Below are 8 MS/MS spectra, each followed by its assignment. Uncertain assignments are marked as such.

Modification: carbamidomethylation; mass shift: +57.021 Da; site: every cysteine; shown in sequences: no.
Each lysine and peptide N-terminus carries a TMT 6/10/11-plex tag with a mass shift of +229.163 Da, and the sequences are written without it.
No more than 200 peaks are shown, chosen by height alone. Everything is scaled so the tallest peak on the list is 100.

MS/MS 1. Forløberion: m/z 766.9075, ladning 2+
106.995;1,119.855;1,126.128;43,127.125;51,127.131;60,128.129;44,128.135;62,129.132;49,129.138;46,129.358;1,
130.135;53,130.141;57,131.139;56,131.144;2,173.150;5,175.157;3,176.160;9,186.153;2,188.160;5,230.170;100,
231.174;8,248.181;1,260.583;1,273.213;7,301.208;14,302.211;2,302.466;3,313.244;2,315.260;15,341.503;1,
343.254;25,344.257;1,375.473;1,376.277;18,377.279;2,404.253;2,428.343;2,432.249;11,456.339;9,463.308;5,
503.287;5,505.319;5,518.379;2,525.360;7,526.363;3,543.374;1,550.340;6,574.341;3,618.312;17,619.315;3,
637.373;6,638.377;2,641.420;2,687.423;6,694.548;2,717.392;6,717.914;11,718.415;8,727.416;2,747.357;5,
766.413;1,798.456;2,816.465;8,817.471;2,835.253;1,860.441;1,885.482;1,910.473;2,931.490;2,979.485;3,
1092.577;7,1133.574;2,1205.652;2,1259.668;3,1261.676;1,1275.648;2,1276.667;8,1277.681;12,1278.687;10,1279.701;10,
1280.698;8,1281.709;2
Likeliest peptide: LLS[Phospho]GSESSSK (confidence 0.45) or LLSGSES[Phospho]SSK (confidence 0.30) or LLSGS[Phospho]ESSSK (confidence 0.15)
The fragments leave the site open.
Taxon: Homo sapiens
Ions assigned (first sequence):
ion	m/z
tag ion	230.17
tag reporter	128.14
tag reporter	127.13
tag reporter	130.14
tag reporter	131.14
tag reporter	130.14
tag reporter	127.13
tag reporter	129.13
tag reporter	129.14
tag reporter	128.13
tag reporter	126.13
b1	343.25
y1	376.28
a1	315.26
prec-H3PO4++	717.91
b2	456.34
tag ion iso1	231.17
prec-H3PO4++ iso1	718.42
b3-H3PO4	525.36
y9-H3PO4	1092.58
y3	550.34
y4	637.37
y2	463.31
b3-H3PO4 iso1	526.36
y8-H3PO4	979.49
b6-H3PO4	798.46
y1 iso1	377.28
y4 iso1	638.38
y7	910.47
tag reporter	131.14
a2	428.34
b7-H3PO4	885.48
b1 iso1	344.26

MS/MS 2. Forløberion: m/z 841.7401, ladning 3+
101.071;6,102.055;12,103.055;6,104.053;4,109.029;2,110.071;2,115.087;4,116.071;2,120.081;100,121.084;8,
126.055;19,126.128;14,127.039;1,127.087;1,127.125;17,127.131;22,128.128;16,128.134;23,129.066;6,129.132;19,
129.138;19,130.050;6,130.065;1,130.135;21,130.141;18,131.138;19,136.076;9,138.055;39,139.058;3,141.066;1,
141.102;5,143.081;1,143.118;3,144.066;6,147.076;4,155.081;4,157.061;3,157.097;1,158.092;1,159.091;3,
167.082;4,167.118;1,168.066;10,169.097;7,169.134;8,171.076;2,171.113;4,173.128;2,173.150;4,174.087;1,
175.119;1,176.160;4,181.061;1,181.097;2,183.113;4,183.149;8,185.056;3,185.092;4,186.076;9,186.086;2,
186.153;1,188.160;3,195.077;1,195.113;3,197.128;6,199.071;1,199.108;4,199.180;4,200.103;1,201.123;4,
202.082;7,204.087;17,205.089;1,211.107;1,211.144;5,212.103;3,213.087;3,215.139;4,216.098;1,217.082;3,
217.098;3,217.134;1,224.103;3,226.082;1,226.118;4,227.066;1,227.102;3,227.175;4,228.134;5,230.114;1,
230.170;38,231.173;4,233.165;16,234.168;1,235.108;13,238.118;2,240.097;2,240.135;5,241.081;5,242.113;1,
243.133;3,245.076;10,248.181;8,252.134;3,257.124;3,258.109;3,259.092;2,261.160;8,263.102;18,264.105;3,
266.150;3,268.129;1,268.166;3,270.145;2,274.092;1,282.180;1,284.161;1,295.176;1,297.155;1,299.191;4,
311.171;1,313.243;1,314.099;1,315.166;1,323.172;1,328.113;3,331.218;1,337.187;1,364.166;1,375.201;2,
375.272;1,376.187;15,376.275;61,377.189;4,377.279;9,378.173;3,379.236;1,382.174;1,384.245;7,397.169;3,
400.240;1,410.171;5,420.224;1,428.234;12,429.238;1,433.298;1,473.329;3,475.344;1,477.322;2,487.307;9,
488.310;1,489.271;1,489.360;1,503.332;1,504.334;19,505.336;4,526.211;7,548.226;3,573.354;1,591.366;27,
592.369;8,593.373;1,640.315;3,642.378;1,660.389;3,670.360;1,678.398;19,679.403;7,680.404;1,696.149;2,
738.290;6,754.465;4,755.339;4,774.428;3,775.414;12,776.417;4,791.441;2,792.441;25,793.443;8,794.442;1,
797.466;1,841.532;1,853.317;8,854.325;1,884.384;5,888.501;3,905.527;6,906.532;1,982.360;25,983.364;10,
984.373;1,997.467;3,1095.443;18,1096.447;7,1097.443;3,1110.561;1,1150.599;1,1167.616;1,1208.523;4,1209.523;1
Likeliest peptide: S[Phospho]EPDDELLFDFLNSSQK picked at isotope +1 (confidence 0.99)
Taxon: Homo sapiens
Ions assigned:
ion	m/z
imm(F)	120.08
y1	376.28
tag ion	230.17
y3	591.37
b6	982.36
y5	792.44
tag reporter	128.13
tag reporter	127.13
tag reporter	130.14
y2	504.33
tag reporter	129.13
tag reporter	131.14
tag reporter	129.14
y4	678.40
int(FD)	263.10
b7	1095.44
tag reporter	130.14
tag reporter	127.13
int(LF-CO)	233.17
tag reporter	128.13
int(LFD)	376.19
tag reporter	126.13
int(FD-CO)	235.11
y5-NH3	775.41
b2-H3PO4	428.23
imm(E)	102.06
b6 iso1	983.36
int(DE)	245.08
y1 iso1	377.28
y2-NH3	487.31
int(LF)	261.16
b5	853.32
imm(F) iso1	121.08
y5 iso1	793.44
y3 iso1	592.37
int(NS)	202.08
b2	526.21
b7 iso1	1096.45
y4 iso1	679.40
b4	738.29
imm(Q)	101.07
y6	905.53
b6-H3PO4	884.38
int(FDF)	410.17
int(LN)	228.13
int(LL)	227.18
y5-NH3 iso1	776.42
b8	1208.52
int(PD-CO)	185.09
int(EP-CO)	199.11
b5-H3PO4	755.34
y2 iso1	505.34
int(LL-CO)	199.18
int(LFD) iso1	377.19
int(EL-CO)	215.14
tag ion iso1	231.17
b4-H3PO4	640.32
int(EL)	243.13
y5-H2O	774.43
int(PDD)	328.11
b7-H3PO4	997.47
int(FD) iso1	264.11
b7 iso2	1097.44
int(EP)	227.10
int(PD)	213.09
int(DE-CO)	217.08
b1	397.17
y6-NH3	888.50
y4-H2O	660.39
int(FLN)	375.20
int(LLFD)	489.27
int(LF-CO) iso1	234.17
b5 iso1	854.33
y3-H2O	573.35
b8 iso1	1209.52
b6 iso2	984.37
y8	1167.62
int(DE-H2O)	227.07
int(LNS)	315.17
y2-NH3 iso1	488.31
int(NS-CO)	174.09
y3 iso2	593.37
y4 iso2	680.40
b2-H3PO4 iso1	429.24
int(SQ)	216.10
y8-NH3	1150.60
y5 iso2	794.44
y6 iso1	906.53
int(LNS-H2O)	297.16
b8-H3PO4	1110.56

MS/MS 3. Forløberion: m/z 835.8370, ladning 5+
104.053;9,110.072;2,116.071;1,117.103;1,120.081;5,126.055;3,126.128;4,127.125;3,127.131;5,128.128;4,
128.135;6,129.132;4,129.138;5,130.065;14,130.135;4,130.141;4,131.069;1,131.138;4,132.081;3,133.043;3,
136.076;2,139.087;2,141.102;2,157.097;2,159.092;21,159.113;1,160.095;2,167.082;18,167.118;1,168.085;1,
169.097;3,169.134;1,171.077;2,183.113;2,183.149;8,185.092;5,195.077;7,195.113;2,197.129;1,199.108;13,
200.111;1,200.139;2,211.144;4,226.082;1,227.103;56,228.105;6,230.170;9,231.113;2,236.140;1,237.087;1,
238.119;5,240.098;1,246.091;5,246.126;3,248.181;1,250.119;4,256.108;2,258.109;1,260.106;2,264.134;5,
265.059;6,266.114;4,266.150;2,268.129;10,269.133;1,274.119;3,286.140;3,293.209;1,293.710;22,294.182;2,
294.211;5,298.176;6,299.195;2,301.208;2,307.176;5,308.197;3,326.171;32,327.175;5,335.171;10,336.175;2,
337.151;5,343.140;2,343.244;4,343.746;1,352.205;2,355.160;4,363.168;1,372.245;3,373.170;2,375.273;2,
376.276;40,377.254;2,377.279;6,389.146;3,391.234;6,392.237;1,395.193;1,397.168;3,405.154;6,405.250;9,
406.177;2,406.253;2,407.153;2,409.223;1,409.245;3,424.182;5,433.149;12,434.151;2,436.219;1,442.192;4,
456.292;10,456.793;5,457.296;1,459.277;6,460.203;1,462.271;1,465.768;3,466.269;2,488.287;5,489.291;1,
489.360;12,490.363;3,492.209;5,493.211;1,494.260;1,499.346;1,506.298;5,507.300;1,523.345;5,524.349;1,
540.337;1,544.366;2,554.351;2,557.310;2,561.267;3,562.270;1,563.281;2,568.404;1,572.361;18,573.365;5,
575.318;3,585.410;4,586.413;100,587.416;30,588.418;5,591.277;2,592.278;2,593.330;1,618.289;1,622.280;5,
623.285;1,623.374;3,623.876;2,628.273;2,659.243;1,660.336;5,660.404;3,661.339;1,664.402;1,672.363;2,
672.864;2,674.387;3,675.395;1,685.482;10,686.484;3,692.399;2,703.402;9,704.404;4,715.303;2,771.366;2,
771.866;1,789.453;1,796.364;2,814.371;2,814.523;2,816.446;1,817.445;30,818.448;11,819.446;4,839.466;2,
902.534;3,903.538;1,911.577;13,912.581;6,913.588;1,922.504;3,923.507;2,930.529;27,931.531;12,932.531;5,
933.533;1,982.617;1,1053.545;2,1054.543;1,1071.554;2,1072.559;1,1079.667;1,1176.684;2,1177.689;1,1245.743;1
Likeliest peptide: no confident match

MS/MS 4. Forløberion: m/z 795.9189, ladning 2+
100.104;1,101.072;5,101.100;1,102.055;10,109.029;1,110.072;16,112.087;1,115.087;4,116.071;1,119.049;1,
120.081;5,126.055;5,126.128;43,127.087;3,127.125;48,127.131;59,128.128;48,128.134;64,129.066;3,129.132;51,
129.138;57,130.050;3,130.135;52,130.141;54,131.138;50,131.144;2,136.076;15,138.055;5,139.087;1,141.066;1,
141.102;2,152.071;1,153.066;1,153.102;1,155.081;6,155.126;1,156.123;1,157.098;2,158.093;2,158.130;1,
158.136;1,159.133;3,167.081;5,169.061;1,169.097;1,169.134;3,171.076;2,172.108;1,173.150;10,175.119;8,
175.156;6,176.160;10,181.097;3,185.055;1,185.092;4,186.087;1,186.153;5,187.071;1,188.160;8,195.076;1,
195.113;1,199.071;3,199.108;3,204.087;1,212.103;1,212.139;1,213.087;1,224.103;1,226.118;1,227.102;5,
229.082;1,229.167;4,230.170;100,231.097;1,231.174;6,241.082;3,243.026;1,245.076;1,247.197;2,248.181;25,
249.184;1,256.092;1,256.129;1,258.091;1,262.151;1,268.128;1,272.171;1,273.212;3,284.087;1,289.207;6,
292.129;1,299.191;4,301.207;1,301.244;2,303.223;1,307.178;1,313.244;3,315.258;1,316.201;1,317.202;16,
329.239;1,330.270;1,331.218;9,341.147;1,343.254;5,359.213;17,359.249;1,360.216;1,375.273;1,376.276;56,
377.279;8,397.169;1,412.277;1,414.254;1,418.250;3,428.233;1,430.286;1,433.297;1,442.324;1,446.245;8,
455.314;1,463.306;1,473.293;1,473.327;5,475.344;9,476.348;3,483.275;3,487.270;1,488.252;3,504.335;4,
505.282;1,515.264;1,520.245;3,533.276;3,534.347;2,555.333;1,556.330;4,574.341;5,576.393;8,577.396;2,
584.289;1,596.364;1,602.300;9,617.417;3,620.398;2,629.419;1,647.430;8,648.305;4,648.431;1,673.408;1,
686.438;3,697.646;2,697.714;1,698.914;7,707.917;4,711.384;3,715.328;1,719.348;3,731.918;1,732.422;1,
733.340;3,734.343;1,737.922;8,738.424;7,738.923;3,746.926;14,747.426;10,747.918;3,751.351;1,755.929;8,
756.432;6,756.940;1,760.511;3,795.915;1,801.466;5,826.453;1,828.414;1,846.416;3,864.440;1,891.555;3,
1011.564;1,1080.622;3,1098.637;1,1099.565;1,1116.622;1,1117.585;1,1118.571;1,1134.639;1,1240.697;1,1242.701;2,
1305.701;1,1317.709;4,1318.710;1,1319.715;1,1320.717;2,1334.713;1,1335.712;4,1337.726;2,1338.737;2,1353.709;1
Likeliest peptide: ESSS[Phospho]MLATVK (confidence 0.85) or none of these (confidence 0.15)
Taxon: Homo sapiens
Ions assigned:
ion	m/z
tag ion	230.17
tag reporter	128.13
tag reporter	127.13
tag reporter	129.14
y1	376.28
tag reporter	130.14
tag reporter	130.14
tag reporter	129.13
tag reporter	131.14
tag reporter	127.13
tag reporter	128.13
tag reporter	126.13
b1	359.21
prec-H3PO4++	746.93
prec-H3PO4++ iso1	747.43
imm(E)	102.06
y2	475.34
b4-H3PO4	602.30
a1	331.22
y4	647.43
b2	446.25
y3	576.39
y1 iso1	377.28
tag ion iso1	231.17
a2	418.25
prec-H3PO4++ iso2	747.92
b5-H3PO4	733.34
b3	533.28
y6	891.56
y5	760.51
y2 iso1	476.35
b6-H3PO4	846.42
y3 iso1	577.40
tag reporter	131.14
y9-H3PO4	1134.64
y4 iso1	648.43
y4-H2O	629.42
b9-H3PO4	1117.59
y1-NH3	359.25
b1 iso1	360.22
b5-H3PO4 iso1	734.34
b2-H2O	428.23
a3	505.28
b9-H3PO4 iso1	1118.57
prec++	795.92
b3-H2O	515.26

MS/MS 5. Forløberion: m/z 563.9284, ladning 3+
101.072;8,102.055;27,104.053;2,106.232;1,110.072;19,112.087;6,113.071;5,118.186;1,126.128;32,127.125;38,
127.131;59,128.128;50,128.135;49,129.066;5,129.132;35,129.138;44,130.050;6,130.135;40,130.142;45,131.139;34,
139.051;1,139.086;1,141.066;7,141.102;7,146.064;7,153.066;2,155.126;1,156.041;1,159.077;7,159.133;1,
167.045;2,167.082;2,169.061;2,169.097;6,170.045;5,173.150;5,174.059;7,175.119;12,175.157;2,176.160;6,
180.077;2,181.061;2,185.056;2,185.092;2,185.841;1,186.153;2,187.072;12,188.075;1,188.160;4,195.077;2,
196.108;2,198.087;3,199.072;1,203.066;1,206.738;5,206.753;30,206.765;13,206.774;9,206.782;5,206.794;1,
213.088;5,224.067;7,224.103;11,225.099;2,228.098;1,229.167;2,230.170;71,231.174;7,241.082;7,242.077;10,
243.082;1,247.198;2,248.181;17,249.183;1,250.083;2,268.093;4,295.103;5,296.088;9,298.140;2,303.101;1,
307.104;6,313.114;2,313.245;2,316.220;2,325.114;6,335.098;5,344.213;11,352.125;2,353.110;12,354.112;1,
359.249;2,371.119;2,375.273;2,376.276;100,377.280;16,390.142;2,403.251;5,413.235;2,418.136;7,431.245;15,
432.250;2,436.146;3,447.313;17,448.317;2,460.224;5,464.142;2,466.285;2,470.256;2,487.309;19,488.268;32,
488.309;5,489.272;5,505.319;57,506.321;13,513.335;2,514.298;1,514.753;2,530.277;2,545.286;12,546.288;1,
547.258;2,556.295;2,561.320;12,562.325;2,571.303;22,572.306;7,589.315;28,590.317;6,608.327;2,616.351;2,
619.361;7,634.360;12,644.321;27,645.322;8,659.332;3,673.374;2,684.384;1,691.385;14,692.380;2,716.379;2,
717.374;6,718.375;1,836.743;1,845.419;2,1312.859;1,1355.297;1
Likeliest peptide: NSGTQS[Phospho]DGEEK (confidence 0.99)
Taxon: Homo sapiens
Ions assigned:
ion	m/z
y1	376.28
tag ion	230.17
tag reporter	127.13
y2	505.32
tag reporter	128.13
tag reporter	128.14
tag reporter	130.14
tag reporter	129.14
tag reporter	130.14
tag reporter	127.13
tag reporter	129.13
tag reporter	131.14
tag reporter	126.13
b3	488.27
b4	589.32
imm(E)	102.06
b4-H2O	571.30
y2-H2O	487.31
y1 iso1	377.28
b2	431.25
y4	691.39
y2 iso1	506.32
a4	561.32
y3	634.36
b1	344.21
imm(Q)	101.07
tag ion iso1	231.17
b4-H2O iso1	572.31
b5	717.37
b4 iso1	590.32
y2-H2O iso1	488.31
b3 iso1	489.27
a2	403.25
b2-H2O	413.24
b3-H2O	470.26
b2 iso1	432.25
y4-H2O	673.37
a4 iso1	562.33
y3-H2O	616.35
y1-NH3	359.25
y4 iso1	692.38
a1	316.22
b5 iso1	718.38

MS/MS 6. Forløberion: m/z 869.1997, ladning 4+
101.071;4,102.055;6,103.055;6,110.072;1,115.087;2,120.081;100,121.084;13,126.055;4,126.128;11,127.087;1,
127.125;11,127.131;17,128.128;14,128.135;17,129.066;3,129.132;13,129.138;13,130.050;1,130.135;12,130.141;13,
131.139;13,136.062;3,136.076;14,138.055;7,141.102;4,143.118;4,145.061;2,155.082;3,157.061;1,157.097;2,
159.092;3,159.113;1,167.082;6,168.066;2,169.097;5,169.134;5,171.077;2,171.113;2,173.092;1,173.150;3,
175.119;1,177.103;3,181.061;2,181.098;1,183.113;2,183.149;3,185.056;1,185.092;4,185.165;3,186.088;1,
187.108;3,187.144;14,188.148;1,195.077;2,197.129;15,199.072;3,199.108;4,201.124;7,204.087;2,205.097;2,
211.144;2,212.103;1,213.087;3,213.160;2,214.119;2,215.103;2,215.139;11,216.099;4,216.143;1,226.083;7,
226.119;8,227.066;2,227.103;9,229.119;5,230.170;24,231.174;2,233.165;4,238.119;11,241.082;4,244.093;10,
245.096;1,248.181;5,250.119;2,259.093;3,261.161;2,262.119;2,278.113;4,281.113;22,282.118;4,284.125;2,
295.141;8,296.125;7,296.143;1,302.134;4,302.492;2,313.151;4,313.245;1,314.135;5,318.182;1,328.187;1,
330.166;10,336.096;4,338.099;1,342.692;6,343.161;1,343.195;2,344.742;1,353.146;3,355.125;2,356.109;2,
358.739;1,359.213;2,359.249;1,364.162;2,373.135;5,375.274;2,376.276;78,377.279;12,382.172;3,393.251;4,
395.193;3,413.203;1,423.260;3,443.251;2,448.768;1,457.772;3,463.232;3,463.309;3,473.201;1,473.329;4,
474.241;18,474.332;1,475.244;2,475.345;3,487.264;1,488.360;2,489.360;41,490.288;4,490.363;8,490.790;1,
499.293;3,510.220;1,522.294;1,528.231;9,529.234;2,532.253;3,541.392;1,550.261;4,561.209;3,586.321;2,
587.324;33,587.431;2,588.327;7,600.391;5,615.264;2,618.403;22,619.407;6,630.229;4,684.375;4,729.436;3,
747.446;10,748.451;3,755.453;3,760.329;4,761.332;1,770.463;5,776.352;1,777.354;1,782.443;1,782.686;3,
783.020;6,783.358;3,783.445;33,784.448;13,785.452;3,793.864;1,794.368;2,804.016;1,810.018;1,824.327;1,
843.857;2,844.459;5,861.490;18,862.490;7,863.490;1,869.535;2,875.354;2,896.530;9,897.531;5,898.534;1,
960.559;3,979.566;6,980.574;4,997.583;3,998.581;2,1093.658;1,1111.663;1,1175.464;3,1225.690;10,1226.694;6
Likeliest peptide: no peptide assigned

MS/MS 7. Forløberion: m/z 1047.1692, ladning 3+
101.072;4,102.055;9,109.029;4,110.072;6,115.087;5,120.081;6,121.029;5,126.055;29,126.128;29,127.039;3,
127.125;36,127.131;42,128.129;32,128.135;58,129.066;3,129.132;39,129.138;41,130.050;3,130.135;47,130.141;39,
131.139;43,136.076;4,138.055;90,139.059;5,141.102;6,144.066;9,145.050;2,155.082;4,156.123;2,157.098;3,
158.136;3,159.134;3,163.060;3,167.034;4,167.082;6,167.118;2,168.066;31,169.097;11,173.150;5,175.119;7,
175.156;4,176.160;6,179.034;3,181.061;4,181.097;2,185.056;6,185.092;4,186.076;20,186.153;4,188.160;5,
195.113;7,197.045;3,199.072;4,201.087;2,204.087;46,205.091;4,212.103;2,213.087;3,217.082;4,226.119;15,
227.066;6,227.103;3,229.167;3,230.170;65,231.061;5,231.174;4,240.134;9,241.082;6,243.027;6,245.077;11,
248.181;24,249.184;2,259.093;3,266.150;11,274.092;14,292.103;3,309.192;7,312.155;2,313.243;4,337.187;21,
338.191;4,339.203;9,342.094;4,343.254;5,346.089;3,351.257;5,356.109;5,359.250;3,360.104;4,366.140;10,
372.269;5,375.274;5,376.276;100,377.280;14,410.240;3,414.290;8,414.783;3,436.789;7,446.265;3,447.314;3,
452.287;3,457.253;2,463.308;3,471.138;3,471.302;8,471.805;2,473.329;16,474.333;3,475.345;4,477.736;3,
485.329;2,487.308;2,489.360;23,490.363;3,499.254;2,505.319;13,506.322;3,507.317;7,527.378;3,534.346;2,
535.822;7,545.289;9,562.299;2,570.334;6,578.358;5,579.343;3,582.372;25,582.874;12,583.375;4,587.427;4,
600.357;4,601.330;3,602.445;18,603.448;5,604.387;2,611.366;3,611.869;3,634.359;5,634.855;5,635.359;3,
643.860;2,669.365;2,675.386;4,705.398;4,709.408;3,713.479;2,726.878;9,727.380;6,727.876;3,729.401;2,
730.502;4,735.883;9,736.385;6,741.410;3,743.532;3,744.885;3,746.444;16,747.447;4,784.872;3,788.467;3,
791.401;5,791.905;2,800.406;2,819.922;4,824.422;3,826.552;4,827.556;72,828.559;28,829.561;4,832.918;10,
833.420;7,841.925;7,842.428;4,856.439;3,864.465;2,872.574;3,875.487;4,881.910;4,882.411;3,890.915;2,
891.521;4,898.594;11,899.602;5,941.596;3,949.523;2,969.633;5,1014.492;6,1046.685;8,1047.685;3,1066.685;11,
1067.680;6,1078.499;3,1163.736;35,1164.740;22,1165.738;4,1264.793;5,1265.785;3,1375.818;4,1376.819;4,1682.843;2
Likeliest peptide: KRES[Phospho]ESES[Phospho]DET[Phospho]PPAAPQLIK (confidence 0.50) or KRES[Phospho]ES[Phospho]ES[Phospho]DETPPAAPQLIK (confidence 0.25) or KRES[Phospho]ES[Phospho]ESDET[Phospho]PPAAPQLIK (confidence 0.20)
The fragments leave the site open.
Taxon: Homo sapiens
Ions assigned (first sequence):
ion	m/z
y1	376.28
y5	827.56
tag ion	230.17
tag reporter	128.14
tag reporter	130.14
tag reporter	131.14
tag reporter	127.13
tag reporter	129.14
tag reporter	130.14
tag reporter	129.13
tag reporter	127.13
y9	1163.74
tag reporter	128.13
tag reporter	126.13
y5 iso1	828.56
y9++	582.37
y2	489.36
y9 iso1	1164.74
int(PPAA)	337.19
y3	602.45
y1 iso1	377.28
y9++ iso1	582.87
int(PPA)	266.15
y8	1066.69
y6	898.59
int(PAA)	240.13
imm(E)	102.06
int(PQL)	339.20
b4-H3PO4++	471.30
b5-H3PO4++	535.82
b3++	436.79
y8 iso1	1067.68
b2++	372.27
y7	969.63
y6 iso1	899.60
y3 iso1	603.45
tag ion iso1	231.17
b1	587.43
y11-H3PO4	1375.82
y5 iso2	829.56
y9 iso2	1165.74
y4	730.50
y11-H3PO4 iso1	1376.82
imm(Q)	101.07
int(PPAA) iso1	338.19
y9++ iso2	583.38
b2	743.53
y2 iso1	490.36
int(PQLI)	452.29
b9-H3PO4++	784.87
b4-H3PO4	941.60
b3	872.57
int(APQL)	410.24
b6-H3PO4++	579.34
y1-NH3	359.25
int(PPAAPQ)	562.30
b4-H3PO4++ iso1	471.81
b7-H3PO4++	643.86
y4-NH3	713.48

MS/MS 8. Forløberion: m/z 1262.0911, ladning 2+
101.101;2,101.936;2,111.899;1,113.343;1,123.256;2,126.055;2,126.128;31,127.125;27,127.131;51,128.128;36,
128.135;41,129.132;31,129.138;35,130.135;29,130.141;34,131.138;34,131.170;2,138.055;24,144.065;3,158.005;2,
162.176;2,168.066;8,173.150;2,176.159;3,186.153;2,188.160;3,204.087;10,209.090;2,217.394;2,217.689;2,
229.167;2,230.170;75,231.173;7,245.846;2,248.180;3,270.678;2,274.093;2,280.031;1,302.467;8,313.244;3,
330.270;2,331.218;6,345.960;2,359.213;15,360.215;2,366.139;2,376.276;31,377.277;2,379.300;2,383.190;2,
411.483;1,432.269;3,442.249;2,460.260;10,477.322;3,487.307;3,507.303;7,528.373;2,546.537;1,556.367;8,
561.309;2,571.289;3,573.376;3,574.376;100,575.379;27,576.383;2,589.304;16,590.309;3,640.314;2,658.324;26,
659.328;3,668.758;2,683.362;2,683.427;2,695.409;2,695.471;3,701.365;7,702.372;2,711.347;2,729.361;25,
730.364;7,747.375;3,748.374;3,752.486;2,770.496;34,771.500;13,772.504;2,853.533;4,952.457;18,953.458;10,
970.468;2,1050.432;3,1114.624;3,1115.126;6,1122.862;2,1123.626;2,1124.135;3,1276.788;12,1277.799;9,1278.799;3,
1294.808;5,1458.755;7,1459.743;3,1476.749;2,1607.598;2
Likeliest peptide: none found

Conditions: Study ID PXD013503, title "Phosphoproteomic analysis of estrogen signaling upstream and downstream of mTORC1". This sample is of Homo sapiens origin. Instrument: Q Exactive.